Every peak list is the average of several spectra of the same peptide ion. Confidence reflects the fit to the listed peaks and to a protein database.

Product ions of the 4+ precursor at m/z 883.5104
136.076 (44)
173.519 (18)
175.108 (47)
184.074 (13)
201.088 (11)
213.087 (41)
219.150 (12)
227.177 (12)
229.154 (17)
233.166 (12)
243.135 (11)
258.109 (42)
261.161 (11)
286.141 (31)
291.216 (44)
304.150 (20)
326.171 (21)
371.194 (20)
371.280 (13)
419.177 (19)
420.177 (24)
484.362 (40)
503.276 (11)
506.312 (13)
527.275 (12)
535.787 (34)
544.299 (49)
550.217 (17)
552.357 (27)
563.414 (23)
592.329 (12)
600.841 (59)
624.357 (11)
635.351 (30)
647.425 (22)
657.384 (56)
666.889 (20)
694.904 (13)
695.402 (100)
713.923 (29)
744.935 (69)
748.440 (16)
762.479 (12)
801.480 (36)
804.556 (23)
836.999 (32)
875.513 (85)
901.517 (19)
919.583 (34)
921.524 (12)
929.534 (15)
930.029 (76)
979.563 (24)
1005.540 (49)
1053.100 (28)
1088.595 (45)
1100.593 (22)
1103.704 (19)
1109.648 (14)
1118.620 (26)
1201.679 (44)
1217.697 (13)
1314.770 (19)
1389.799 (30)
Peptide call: (itraq4)-LILYNNPDLILFVGEALVGNDAIDQLK(itraq4)K(itraq4) (confidence 99%)
Modifications: an iTRAQ 4-plex tag on the N-terminus, an iTRAQ 4-plex tag on K27 and an iTRAQ 4-plex tag on K28 | Share of listed intensity explained: 58% | Backbone bonds with an ion: 19 of 27
Peak labels:
- 136.08: imm(Y)
- 201.09: int(EA)
- 213.09: int(PD)
- 227.18: int(IL)
- 233.17: int(LF-CO)
- 258.11: int(GEA)
- 261.16: int(LF)
- 286.14: int(VGE)
- 291.22: y1
- 326.17: int(PDL)
- 371.19: int(GEAL)
- 371.28: b2
- 484.36: b3
- 552.36: y7^2
- 563.41: y2
- 647.43: b4
- 666.89: y9^2
- 695.40: y10^2
- 744.94: y11^2
- 801.48: y12^2
- 804.56: y4
- 837.00: y13^2
- 875.51: b6
- 901.52: y14^2
- 919.58: y5
- 921.52: y15-NH3^2
- 930.03: y15^2
- 979.56: y16^2
- 1053.10: y17^2
- 1103.70: y7
- 1109.65: y18^2
- 1314.77: y9-H2O
- 1389.80: y10

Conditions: This sample is of Plasmodium falciparum origin. The fragments were produced by HCD.